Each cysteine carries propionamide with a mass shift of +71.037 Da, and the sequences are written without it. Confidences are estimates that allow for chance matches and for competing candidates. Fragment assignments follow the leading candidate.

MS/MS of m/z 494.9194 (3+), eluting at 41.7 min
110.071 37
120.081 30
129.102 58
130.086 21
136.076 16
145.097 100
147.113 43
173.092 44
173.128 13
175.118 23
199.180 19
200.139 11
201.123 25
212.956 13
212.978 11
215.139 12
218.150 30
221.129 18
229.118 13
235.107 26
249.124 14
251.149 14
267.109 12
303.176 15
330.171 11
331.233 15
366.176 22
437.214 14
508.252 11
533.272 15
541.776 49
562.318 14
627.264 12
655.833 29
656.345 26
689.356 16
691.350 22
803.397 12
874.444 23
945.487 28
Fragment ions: 145.097 [a2]; 129.102 [y1-H2O]; 541.776 [y10++]; 173.092 [b2]; 147.113 [y1]; 110.071 [H immonium]; 218.150 [y2]; 655.833 [y12++]; 945.487 [y9]; 201.123 [y2-NH3]; 874.444 [y8]; 691.350 [y13++]; 366.176 [VEH internal]; 130.086 [y1-NH3]; 331.233 [y3]; 437.214 [AVEH internal]; 229.118 [VE internal]; 267.109 [EH internal]; 200.139 [y2-H2O]
Suggested sequence: TAVEHAADEDILAK (prob. 99%)
Chemical formula: C63H103N17O24
Calculated mass: 1481.7362 Da
Precursor mass error: +0.1 ppm
Share of listed intensity explained: 64%
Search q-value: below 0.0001
From protein: Lipopolysaccharide-responsive and beige-like anchor protein (LRBA, A0A3Q1MGD3)
Protein positions: 2011-2024
Taxon: Bos taurus
Observed mass: 1481.736 Da
Residues the ladder does not order: V3-E4, A7-I11

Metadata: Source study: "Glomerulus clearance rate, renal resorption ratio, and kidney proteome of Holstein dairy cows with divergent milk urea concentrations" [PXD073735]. Sampled organism(s): Bos taurus. Conditions of this sample: strain: German Holstein; material: kidney cortex and medulla; medium: total mixed ration, 15% crude protein. Proteolysis: trypsin. Acquisition instrument: Q Exactive HF.